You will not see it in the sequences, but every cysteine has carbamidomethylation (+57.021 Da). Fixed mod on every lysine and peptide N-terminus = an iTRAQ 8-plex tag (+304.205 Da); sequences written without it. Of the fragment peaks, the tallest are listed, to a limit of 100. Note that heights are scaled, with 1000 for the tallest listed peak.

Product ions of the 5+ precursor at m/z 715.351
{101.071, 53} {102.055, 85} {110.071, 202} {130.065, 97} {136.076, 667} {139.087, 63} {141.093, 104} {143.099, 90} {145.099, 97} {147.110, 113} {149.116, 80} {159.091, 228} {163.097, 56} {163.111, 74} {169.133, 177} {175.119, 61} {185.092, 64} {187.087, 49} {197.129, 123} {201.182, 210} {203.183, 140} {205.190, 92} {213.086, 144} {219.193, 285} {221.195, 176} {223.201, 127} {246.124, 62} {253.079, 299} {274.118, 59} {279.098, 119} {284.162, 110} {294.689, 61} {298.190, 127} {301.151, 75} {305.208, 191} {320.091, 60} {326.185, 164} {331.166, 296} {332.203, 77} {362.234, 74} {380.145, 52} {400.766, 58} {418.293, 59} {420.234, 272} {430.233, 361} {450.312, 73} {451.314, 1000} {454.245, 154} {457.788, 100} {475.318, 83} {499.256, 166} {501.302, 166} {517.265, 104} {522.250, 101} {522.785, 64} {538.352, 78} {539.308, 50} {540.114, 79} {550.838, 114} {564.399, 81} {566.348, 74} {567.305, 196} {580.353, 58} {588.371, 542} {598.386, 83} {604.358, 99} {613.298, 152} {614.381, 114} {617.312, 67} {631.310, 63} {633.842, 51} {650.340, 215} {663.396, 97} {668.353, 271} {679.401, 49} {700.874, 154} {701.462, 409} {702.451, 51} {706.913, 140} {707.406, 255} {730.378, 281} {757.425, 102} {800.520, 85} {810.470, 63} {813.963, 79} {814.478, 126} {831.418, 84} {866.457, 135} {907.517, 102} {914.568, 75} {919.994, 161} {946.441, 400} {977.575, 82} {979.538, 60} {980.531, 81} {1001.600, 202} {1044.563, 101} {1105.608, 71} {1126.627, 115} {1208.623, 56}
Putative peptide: DFTYDPVSWGDM(+15.99)PDLINELHNDNIK
Est. probability: 0.99
Elemental formula: C145[13C]14H238N38[15N]2O51S; Bonds covered: 13 of 24; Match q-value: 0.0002; Taxon: Penaeus vannamei
What each peak is:
E immonium: 102.055
H immonium: 110.071
Y immonium: 136.076
W immonium: 159.091
int. PVS: 284.162
int. GDM(+15.99): 320.091
int. TYD: 380.145
b1: 420.234
y1: 451.314
y6^2+: 522.785
a2: 539.308
y2: 564.399
b2: 567.305
b3-H2O: 650.340
b3: 668.353
y9^2+: 700.874
y10^2+: 757.425
y11^2+: 813.963
b4: 831.418
y5: 907.517
y13^2+: 919.994
b5: 946.441
y6: 1044.563

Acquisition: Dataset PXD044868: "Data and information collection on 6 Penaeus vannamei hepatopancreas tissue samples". Organism(s): Penaeus vannamei. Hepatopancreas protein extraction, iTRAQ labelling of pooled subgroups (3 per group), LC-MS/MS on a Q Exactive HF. Experimental condition: material: hepatopancreas; treatment: white spot syndrome virus infection; time: 12 h post infection. Proteins were digested with trypsin. Source instrument: Q Exactive HF.